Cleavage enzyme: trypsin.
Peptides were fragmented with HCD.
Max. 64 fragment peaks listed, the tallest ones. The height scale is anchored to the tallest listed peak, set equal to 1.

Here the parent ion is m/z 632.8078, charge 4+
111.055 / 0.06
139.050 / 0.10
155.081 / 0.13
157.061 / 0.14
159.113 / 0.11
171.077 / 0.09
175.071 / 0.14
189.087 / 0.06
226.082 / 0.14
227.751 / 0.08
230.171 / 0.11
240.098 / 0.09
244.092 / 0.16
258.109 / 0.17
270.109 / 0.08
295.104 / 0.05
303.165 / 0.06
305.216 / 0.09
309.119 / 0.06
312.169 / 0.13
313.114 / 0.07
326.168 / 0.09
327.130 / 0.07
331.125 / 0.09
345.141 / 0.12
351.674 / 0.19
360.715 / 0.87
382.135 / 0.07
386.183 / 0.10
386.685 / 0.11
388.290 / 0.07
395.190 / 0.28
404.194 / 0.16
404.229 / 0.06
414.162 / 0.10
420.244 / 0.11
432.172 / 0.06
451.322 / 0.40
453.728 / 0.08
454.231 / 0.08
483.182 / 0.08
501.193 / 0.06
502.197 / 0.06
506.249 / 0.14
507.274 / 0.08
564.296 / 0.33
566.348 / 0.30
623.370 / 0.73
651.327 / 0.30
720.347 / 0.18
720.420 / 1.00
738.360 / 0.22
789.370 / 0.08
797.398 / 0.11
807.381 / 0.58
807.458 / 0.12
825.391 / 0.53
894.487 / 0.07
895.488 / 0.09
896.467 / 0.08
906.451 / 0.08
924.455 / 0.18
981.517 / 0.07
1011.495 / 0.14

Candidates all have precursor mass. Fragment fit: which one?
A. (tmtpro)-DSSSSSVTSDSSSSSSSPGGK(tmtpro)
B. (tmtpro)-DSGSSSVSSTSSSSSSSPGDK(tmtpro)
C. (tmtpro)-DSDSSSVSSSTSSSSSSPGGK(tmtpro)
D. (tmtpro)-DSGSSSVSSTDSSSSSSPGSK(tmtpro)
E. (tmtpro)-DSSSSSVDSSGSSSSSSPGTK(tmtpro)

Pick B, (tmtpro)-DSGSSSVSSTSSSSSSSPGDK(tmtpro). Ion types: b and y; matched: 5 for A, 17 for B, 4 for C, 9 for D and 5 for E.

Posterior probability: 0.99
Explained peaks:
y1 +K(tmtpro) 451.322
y2 +D 566.348
y3 +G 623.370
y4 +P 720.420
y4 2+ 360.715
y5 +S 807.458
y5 2+ 404.229
y6 +S 894.487
y7 +S 981.517
b1 +(tmtpro)-D 420.244
b2 +S 507.274
b3 +G 564.296
b4 +S 651.327
b5 +S 738.360
b6 +S 825.391
b7 +V 924.455
b8 +S 1011.495
b5-H2O 720.347
b6-H2O 807.381
b7-H2O 906.451
a6 797.398
a7 896.467
PG internal 155.081
SS-H2O internal 157.061
ST-H2O internal 171.077
SS internal 175.071
ST internal 189.087
PGD internal 270.109
cleaved tag 305.216